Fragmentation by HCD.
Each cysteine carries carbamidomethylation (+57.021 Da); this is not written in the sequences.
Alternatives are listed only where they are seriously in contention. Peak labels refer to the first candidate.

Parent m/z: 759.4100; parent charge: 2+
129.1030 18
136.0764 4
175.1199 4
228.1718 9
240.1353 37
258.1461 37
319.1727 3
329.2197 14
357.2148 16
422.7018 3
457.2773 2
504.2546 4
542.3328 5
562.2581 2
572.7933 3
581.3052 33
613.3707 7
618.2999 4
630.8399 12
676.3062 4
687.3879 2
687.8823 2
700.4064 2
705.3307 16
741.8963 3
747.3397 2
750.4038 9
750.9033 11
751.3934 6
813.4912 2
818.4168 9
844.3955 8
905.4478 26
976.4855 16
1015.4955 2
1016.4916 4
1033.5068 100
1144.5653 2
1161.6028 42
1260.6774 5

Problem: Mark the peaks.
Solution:
175.1199,y1
319.1727,y3
504.2546,y5
618.2999,y6
705.3307,y7
818.4168,y8
905.4478,y9
976.4855,y10
1033.5068,y11
1161.6028,y12
581.3052,y12++
700.4064,b7
813.4912,b8
1015.4955,y11-H2O
1144.5653,y12-NH3
572.7933,y12-NH3++
750.4038,parent-H2O++
750.9033,parent-NH3++

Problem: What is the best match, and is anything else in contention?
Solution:
#1 SLRKGASLSNGQGSR [99%]